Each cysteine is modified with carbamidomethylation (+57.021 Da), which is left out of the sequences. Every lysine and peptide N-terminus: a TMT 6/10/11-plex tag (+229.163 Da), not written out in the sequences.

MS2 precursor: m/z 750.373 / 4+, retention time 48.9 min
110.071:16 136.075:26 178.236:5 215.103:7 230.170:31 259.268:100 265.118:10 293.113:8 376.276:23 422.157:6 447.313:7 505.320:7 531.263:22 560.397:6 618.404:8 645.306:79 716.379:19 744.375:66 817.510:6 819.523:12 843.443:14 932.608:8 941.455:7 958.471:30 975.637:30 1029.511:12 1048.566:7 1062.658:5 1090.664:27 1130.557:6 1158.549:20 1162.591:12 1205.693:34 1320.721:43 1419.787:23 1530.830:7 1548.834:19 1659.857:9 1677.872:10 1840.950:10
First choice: ADDNVVDAEYEEVN[Deamidated]DDQNKK
Probability: 99%
Not ruled out: none
Modified residues: deamidation on N14 | Theoretical neutral mass: 2997.4660 Da | Explained intensity: 74% | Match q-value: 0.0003 | Protein match: Chaperone protein DnaK (dnaK, P17820) | Position in protein: 592-611 | Taxon: Bacillus subtilis | Order not shown by the fragments: A1-D3, Q17-K19
Peak labels:
136.075 → Imm-Y
215.103 → internal-VD
230.170 → intact tag
265.118 → internal-EY-28
293.113 → internal-EY
376.276 → y1
422.157 → internal-EYE
531.263 → b3
645.306 → b4
716.379 → a5
744.375 → b5
843.443 → b6
958.471 → b7
975.637 → y4
1029.511 → b8
1090.664 → y5
1130.557 → a9
1158.549 → b9
1205.693 → y6
1320.721 → y7
1419.787 → y8
1530.830 → y9-18
1548.834 → y9
1659.857 → y10-18
1677.872 → y10
1840.950 → y11

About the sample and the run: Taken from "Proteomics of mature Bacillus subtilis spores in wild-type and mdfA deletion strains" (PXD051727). The specimen is from Bacillus subtilis PY79. enzyme=trypsin. Acquired on Orbitrap Fusion.